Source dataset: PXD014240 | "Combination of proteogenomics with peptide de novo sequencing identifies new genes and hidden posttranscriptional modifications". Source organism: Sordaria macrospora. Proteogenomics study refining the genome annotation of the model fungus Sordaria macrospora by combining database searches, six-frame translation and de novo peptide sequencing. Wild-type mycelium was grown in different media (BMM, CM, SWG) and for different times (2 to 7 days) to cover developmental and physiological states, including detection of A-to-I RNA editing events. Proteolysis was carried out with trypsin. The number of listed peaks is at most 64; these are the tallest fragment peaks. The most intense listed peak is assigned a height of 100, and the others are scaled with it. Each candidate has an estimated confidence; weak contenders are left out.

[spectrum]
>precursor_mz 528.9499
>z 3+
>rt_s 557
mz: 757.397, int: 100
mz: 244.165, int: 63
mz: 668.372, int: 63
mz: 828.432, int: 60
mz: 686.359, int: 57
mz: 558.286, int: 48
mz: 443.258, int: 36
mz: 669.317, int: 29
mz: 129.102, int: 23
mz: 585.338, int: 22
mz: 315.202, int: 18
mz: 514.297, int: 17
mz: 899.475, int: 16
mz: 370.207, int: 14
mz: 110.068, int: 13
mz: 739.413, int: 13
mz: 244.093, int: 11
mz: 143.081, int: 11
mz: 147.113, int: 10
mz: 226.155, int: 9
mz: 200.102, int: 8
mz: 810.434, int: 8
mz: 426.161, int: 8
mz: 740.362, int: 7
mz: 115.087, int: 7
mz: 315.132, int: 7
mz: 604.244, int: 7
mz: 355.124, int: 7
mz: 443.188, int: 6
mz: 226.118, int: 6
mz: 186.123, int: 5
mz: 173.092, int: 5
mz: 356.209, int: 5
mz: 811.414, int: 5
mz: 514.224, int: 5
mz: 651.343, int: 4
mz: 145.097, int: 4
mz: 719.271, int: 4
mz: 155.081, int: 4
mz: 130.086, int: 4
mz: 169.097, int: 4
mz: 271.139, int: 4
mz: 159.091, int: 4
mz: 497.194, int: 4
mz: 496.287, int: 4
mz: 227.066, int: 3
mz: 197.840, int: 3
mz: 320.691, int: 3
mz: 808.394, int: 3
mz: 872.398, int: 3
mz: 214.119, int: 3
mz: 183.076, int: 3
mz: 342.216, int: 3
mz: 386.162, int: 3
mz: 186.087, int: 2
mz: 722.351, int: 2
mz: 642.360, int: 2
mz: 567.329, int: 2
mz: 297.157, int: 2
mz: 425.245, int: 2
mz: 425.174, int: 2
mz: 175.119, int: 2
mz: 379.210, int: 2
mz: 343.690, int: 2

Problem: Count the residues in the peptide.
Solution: The peptide has 17 residues.

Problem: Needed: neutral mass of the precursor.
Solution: 1583.828 Da, obtained as 3 × (m/z − 1.00728).

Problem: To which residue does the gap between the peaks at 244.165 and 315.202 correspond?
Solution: The two peaks differ by 71.037; this matches alanine (A), residue mass 71.037.

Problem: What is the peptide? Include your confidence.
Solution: KNVTAATAAAQDGAAPK
Confidence: almost certain

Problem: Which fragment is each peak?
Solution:
mz,ion
147.113,y1
244.165,y2
315.202,y3
558.286,y6
686.359,y7
757.397,y8
828.432,y9
899.475,y10
342.216,b3
443.258,b4
514.297,b5
585.338,b6
343.690,b7^2
379.210,b8^2
129.102,y1-H2O
130.086,y1-NH3
226.155,y2-H2O
271.139,y6-NH3^2
669.317,y7-NH3
740.362,y8-NH3
226.118,b2-NH3
425.245,b4-H2O
496.287,b5-H2O
567.329,b6-H2O
668.372,b7-H2O
739.413,b8-H2O
370.207,b8-H2O^2
810.434,b9-H2O
115.087,internal AA-CO
143.081,internal AA
145.097,internal TA-CO
155.081,internal TA-H2O
169.097,internal AP
173.092,internal TA
186.123,internal NV-CO
200.102,internal AQ
214.119,internal NV
244.093,internal QD
297.157,internal GAAP
315.132,internal AQD

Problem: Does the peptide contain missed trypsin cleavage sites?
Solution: Yes: after K1 (1 in all).

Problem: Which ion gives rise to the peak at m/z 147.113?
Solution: The peak at m/z 147.113 comes from y1, that is, the last residue (K), charge 1+.